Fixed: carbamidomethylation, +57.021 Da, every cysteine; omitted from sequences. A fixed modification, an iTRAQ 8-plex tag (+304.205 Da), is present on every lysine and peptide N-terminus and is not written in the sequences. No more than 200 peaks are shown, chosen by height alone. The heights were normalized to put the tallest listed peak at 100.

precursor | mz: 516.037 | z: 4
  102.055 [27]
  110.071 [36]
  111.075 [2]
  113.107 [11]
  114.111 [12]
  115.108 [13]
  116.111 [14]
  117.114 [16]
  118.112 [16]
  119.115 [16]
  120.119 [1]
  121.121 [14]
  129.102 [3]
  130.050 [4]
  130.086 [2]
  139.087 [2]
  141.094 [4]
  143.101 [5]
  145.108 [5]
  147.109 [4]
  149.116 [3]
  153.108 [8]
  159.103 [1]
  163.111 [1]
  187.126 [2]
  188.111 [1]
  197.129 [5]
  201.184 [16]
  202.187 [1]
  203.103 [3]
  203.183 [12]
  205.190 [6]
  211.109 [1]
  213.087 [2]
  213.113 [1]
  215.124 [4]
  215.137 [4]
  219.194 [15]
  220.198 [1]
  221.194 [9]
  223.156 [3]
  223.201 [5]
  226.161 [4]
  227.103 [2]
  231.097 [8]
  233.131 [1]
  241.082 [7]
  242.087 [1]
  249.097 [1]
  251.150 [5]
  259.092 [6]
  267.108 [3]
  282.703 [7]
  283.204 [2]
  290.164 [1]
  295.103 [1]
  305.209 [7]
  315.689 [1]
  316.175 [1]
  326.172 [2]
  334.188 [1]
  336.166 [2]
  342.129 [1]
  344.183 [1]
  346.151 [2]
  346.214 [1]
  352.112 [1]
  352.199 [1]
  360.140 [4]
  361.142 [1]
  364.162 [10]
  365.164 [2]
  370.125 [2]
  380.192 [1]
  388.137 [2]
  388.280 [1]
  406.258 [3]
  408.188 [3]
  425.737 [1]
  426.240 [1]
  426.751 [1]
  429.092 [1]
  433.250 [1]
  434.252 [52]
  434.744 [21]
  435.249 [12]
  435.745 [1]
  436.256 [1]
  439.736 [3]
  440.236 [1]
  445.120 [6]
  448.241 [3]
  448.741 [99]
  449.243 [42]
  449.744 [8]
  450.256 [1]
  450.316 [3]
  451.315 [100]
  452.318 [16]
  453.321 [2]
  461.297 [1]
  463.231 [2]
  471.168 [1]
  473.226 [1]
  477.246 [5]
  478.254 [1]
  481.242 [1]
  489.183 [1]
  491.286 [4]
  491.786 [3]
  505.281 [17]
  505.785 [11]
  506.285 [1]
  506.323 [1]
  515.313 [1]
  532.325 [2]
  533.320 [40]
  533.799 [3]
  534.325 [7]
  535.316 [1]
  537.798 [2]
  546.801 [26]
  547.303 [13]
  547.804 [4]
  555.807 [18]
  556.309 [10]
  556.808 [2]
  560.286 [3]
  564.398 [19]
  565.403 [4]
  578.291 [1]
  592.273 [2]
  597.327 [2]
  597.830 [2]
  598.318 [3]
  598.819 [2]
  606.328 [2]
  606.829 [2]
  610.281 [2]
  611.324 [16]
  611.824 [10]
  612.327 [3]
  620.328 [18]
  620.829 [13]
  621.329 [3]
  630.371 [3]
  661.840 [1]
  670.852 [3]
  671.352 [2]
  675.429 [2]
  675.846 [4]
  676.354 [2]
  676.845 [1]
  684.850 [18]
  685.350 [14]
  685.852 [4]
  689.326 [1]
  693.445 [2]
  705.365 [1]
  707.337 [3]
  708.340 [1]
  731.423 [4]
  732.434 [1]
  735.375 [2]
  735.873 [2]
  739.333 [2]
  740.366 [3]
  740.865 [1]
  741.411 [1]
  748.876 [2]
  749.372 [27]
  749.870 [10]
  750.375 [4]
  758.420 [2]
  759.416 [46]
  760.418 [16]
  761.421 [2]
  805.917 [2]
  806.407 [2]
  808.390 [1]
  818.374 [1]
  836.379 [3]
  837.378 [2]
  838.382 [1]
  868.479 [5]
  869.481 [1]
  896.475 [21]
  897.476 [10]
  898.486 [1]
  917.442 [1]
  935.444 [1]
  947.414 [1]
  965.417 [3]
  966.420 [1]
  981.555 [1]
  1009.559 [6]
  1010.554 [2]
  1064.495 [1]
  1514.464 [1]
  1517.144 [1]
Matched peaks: 451.315 is y_1 +K; 226.161 is y_1^2; 564.398 is y_2 +L; 282.703 is y_2^2; 693.445 is y_3 +E; 434.252 is b_1 +E; 533.320 is b_2 +V; 630.371 is b_3 +P; 759.416 is b_4 +E; 896.475 is b_5 +H; 448.741 is b_5^2; 1009.559 is b_6 +I; 505.281 is b_6^2; 555.807 is b_7^2 +T; 620.328 is b_8^2 +E; 684.850 is b_9^2 +E; 749.372 is b_10^2 +E; 805.917 is b_11^2 +L; 675.429 is y_3-H2O; 741.411 is b_4-H2O; 439.736 is b_5-H2O^2; 546.801 is b_7-H2O^2; 611.324 is b_8-H2O^2; 675.846 is b_9-H2O^2; 740.366 is b_10-H2O^2; 406.258 is a_1; 731.423 is a_4; 868.479 is a_5; 981.555 is a_6; 197.129 is int(VP); 203.103 is int(TE-CO); 213.087 is int(TE-H2O); 215.137 is int(IT); 223.156 is int(HI-CO); 227.103 is int(PE); 231.097 is int(TE); 241.082 is int(EE-H2O); 249.097 is int(EH-H2O); 251.150 is int(HI); 259.092 is int(EE); 267.108 is int(EH); 326.172 is int(VPE); 334.188 is int(HIT-H2O); 342.129 is int(TEE-H2O); 344.183 is int(ITE); 346.151 is int(PEH-H2O); 352.199 is int(HIT); 360.140 is int(TEE); 364.162 is int(PEH); 370.125 is int(EEE-H2O); 380.192 is int(EHI); 388.137 is int(EEE); 463.231 is int(VPEH); 473.226 is int(ITEE); 477.246 is int(PEHI); 481.242 is int(EHIT); 489.183 is int(TEEE); 578.291 is int(PEHIT); 707.337 is int(PEHITE); 102.055 is imm(E); 110.071 is imm(H); 305.209 is tag ion; 113.107 is reporter; 114.111 is reporter; 115.108 is reporter; 116.111 is reporter; 117.114 is reporter; 118.112 is reporter; 119.115 is reporter; 120.119 is reporter; 121.121 is reporter; 111.075 is imm(H) 13C; 242.087 is int(EE-H2O) 13C; 283.204 is y_2^2 13C; 361.142 is int(TEE) 13C; 365.164 is int(PEH) 13C; 435.249 is b_1 13C; 436.256 is b_1 13C2; 440.236 is b_5-H2O^2 13C; 449.243 is b_5^2 13C; 449.744 is b_5^2 13C2; 452.318 is y_1 13C; 453.321 is y_1 13C2; 478.254 is int(PEHI) 13C; 505.785 is b_6^2 13C; 506.285 is b_6^2 13C2; 534.325 is b_2 13C; 547.303 is b_7-H2O^2 13C; 547.804 is b_7-H2O^2 13C2; 556.309 is b_7^2 13C; 556.808 is b_7^2 13C2; 565.403 is y_2 13C; 611.824 is b_8-H2O^2 13C; 612.327 is b_8-H2O^2 13C2; 620.829 is b_8^2 13C; 621.329 is b_8^2 13C2; 676.354 is b_9-H2O^2 13C; 676.845 is b_9-H2O^2 13C2; 685.350 is b_9^2 13C; 685.852 is b_9^2 13C2; 708.340 is int(PEHITE) 13C; 732.434 is a_4 13C; 740.865 is b_10-H2O^2 13C; 749.870 is b_10^2 13C; 750.375 is b_10^2 13C2; 760.418 is b_4 13C; 761.421 is b_4 13C2; 806.407 is b_11^2 13C; 869.481 is a_5 13C; 897.476 is b_5 13C; 898.486 is b_5 13C2; 1010.554 is b_6 13C
Best candidate: EVPEHITEEELK
P(correct): 0.99
Chemical formula: C77[13C]14H149N21[15N]2O30
Theoretical neutral mass: 2060.1251 Da
Source protein: tRNA methyltransferase 10 homolog C (Trmt10c, Q5U2R4)
Residues: 102-113

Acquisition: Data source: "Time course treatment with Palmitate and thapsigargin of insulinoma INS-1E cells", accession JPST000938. Sample source (organism): Rattus rattus. Experimental condition: material: INS-1E insulinoma cells; strain: INS-1E. Digest: trypsin. Mass spectrometer LTQ Orbitrap Velos, fragmentation HCD.